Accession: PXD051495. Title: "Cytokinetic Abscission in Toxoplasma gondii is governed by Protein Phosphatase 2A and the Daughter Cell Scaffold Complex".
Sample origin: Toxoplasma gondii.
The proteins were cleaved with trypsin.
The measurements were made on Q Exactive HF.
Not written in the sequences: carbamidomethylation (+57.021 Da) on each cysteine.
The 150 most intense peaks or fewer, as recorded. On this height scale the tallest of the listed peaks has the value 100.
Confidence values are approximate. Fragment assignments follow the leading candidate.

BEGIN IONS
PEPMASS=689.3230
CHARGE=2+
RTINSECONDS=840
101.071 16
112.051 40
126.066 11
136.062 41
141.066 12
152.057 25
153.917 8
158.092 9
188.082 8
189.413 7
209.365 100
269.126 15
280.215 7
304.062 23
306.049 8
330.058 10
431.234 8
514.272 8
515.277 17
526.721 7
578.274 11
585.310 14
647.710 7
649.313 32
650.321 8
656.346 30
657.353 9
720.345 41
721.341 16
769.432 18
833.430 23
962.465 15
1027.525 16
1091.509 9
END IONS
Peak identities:
720.35  y6
649.31  y5
656.35  y6-CH4SO
833.43  y7
769.43  y7-CH4SO
101.07  imm Q
962.47  y8
269.13  b3-H2O
585.31  y5-CH4SO
141.07  b2-H2O
578.27  y4
657.35  y6-CH4SO iso1
1091.51  y9
158.09  y1-NH3
650.32  y5 iso1
431.23  y3
514.27  y4-CH4SO
Candidate sequences:
  GTQEELAAM(+15.99)QQR [0.99]
Modified residues: oxidation on M9; Molecular formula: C54H92N18O22S; Calculated mass: 1376.6354 Da; Mass error: -2.9 ppm; Matched intensity: 44%; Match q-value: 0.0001; From protein: Inner membrane complex protein IMC2A (IMC2A, S8G6H2); Protein's organism: Toxoplasma gondii; Neutral mass: 1376.631 Da; Stretches of unproven order: G1-Q3, Q10-R12